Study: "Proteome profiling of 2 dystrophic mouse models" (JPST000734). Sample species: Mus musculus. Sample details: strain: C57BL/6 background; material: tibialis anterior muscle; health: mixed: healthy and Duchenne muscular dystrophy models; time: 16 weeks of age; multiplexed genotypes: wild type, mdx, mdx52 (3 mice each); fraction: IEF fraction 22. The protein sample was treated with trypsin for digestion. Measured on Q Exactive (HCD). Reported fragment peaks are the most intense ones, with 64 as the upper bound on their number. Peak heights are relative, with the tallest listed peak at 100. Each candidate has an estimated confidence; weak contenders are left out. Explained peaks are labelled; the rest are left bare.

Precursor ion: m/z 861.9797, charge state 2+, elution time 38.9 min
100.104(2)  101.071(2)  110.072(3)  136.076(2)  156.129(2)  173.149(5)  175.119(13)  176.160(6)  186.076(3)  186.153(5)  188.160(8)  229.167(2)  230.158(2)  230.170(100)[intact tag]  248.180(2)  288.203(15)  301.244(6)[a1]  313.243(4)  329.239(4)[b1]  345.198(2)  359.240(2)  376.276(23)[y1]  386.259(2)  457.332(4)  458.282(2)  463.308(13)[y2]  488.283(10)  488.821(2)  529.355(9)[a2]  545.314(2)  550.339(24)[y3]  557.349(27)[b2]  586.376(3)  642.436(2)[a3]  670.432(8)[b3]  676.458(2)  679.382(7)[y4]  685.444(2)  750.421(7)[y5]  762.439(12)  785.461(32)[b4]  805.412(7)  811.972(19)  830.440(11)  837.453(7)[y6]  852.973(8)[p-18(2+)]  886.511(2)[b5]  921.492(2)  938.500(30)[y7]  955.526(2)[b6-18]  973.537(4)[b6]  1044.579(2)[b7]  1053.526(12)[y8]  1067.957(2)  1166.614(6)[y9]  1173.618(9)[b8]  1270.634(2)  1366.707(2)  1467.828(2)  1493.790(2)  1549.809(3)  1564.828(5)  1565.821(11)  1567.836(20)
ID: (+229.16)-VK(+100.02)IDTSAESSK(+229.16) - 90%
Mods: a TMT 6/10/11-plex tag on the N-terminus, succinylation on K2 and a TMT 6/10/11-plex tag on K11
Monoisotopic mass: 1721.9453 Da
Error: -0.3 ppm
Cleavages seen: 10 of 10
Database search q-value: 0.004
Source protein: Titin (Ttn, A2ASS6)
Protein positions: 20039-20049
Precursor neutral mass: 1721.945 Da
Residues the ladder does not order: none